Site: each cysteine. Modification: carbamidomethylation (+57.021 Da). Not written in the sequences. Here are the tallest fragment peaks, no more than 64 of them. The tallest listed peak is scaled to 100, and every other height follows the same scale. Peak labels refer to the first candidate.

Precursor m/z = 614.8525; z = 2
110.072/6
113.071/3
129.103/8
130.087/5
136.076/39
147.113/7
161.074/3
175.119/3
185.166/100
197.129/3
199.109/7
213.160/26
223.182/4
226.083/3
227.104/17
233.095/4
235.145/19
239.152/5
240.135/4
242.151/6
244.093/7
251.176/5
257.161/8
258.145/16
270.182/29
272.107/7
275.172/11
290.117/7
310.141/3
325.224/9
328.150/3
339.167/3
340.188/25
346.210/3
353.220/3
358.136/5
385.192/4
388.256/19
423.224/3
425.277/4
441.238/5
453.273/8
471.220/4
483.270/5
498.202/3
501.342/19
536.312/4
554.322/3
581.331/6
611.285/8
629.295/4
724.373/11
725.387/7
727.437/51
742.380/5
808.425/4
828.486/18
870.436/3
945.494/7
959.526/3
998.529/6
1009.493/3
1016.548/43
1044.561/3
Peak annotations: y1 +K = 147.113 | y2 +Q = 275.172 | y3 +I = 388.256 | y4 +I = 501.342 | y6 +PE = 727.437 | y7 +T = 828.486 | y8 +M = 959.526 | y9 +G = 1016.548 | b2 +LV = 213.160 | b3 +G = 270.182 | y1-H2O = 129.103 | y1-NH3 = 130.087 | y2-H2O = 257.161 | y2-NH3 = 258.145 | y9-H2O = 998.529 | a2 = 185.166 | int TP = 199.109 | int PE = 227.104 | int MT = 233.095 | int IQ = 242.151 | int GMT-H2O = 272.107 | int GMT = 290.117 | int TPE-H2O = 310.141 | int TPE = 328.150 | int PEI = 340.188 | int TPEI = 441.238 | int PEII = 453.273 | int PEIIQ = 581.331
Shortlist:
#1 LVGMTPEIIQK (very high, 99%)
Mods: none
Explained intensity: 69%
Source protein: Pre-mRNA-processing factor 19 (PRPF19, Q9UMS4)
Residues: 165-175
Organism: Homo sapiens

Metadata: Biological source: Homo sapiens. How were the ions fragmented? By HCD.